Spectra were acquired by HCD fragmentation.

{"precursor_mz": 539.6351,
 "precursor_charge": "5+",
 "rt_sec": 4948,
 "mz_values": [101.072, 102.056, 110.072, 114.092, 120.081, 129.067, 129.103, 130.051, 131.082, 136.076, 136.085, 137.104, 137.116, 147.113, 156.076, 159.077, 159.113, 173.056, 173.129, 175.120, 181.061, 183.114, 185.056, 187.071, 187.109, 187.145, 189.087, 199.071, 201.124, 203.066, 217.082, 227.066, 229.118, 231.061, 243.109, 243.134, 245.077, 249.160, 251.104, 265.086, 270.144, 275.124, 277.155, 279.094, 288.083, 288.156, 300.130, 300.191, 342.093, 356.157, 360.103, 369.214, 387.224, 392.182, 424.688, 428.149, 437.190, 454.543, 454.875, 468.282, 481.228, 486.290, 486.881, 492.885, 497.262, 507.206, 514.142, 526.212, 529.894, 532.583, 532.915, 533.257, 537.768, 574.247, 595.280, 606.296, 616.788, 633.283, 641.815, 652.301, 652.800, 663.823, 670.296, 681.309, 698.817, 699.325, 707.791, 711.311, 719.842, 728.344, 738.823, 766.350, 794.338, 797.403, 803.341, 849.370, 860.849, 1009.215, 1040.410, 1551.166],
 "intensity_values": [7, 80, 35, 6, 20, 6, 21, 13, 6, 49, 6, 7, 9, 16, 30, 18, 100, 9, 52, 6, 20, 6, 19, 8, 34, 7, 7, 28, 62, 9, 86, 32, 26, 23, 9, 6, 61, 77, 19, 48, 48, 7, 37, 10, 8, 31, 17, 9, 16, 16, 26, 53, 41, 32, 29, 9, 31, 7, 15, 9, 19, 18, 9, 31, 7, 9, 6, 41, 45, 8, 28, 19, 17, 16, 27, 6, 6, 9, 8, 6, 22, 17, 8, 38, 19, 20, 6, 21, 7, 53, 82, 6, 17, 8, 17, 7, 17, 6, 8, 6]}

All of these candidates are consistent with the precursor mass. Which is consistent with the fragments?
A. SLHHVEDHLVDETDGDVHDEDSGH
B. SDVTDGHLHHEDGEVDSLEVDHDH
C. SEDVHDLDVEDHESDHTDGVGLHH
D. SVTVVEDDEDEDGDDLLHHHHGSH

Chosen: D (SVTVVEDDEDEDGDDLLHHHHGSH). Series b and y, matched ions: 4 for A, 4 for B, 4 for C and 23 for D.

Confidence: confident, 99%
Peak annotations: 156.08 [y1 +H] | 243.11 [y2 +S] | 300.13 [y3 +G] | 437.19 [y4 +H] | 574.25 [y5 +H] | 711.31 [y6 +H] | 356.16 [y6++] | 424.69 [y7++ +H] | 481.23 [y8++ +L] | 537.77 [y9++ +L] | 595.28 [y10++ +D] | 652.80 [y11++ +D] | 681.31 [y12++ +G] | 454.54 [y12+++] | 738.82 [y13++ +D] | 492.89 [y13+++] | 803.34 [y14++ +E] | 860.85 [y15++ +D] | 1040.41 [y18++ +DDE] | 187.11 [b2 +SV] | 288.16 [b3 +T] | 387.22 [b4 +V] | 486.29 [b5 +V] | 794.34 [y14-H2O++] | 270.14 [b3-H2O] | 369.21 [b4-H2O] | 468.28 [b5-H2O] | 159.11 [a2] | 288.08 [internal DGD] | 300.19 [internal VTV] | 342.09 [internal EDD-H2O] | 360.10 [internal EDD] | 102.06 [immonium E] | 110.07 [immonium H]